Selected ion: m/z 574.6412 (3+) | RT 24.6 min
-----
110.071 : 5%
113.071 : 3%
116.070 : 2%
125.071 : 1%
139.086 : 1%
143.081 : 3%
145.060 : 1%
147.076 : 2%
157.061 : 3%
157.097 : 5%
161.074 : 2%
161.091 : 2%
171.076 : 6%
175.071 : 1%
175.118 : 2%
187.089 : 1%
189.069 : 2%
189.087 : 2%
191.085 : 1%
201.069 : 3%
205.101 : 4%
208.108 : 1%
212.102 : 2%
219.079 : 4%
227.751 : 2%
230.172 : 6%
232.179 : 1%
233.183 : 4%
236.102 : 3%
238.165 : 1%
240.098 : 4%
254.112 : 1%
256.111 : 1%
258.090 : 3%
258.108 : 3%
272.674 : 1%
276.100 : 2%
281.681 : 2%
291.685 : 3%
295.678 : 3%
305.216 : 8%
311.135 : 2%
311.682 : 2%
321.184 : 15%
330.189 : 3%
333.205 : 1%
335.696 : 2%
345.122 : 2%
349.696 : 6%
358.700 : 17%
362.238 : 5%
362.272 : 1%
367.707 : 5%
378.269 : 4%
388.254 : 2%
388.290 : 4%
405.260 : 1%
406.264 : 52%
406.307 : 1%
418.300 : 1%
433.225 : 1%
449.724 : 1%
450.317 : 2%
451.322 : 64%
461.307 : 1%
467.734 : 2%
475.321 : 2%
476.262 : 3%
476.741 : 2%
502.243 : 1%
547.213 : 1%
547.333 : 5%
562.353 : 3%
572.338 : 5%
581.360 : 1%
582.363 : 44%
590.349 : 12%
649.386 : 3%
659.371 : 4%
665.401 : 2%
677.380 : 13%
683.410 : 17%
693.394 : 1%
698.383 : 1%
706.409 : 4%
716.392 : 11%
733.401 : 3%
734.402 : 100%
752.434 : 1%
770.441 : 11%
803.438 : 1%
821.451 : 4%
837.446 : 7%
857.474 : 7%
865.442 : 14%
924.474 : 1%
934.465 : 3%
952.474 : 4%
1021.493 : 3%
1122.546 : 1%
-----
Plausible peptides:
1. [TMTpro]-TPSSGMSSTMK[TMTpro] [99%]
Modifications: a TMTpro tag on the N-terminus and a TMTpro tag on K11
Chemical formula: C59[13C]14H126N14[15N]4O24S2
Intensity explained: 73%
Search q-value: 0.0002
Protein match: E3 ubiquitin-protein ligase UBR4 (UBR4, Q5T4S7)
Protein's organism: Homo sapiens
Stretches of unproven order: P2-S3
Explained peaks: y(1) +K[TMTpro] (451.322); y(2) +M (582.363); y(2)(2+) (291.685); y(3) +T (683.410); y(4) +S (770.441); y(5) +S (857.474); b(1) +[TMTpro]-T (406.264); b(3) +PS (590.349); b(4) +S (677.380); b(5) +G (734.402); b(6) +M (865.442); b(7) +S (952.474); y(3)-H2O (665.401); y(3)-H2O(2+) (333.205); y(4)-H2O (752.434); b(3)-H2O (572.338); b(4)-H2O (659.371); b(5)-H2O (716.392); b(7)-H2O (934.465); b(8)-H2O (1021.493); b(9)-H2O (1122.546); a(1) (378.269); a(2) (475.321); a(3) (562.353); a(4) (649.386); a(5) (706.409); a(6) (837.446); a(7) (924.474); int SG (145.060); int SS-CO (147.076); int SS-H2O (157.061); int GM-CO (161.074); int ST-CO (161.091); int ST-H2O (171.076); int SS (175.071); int GM (189.069); int ST (189.087); int MS-CO (191.085); int MS-H2O (201.069); int MS (219.079); int SGM-H2O (258.090); int SGM (276.100); cleaved tag (305.216)

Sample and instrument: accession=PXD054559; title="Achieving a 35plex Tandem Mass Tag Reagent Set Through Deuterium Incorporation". The sample originates from Homo sapiens. Recorded for this sample: material: cells. The proteins were cleaved with trypsin. How were the ions fragmented? By HCD.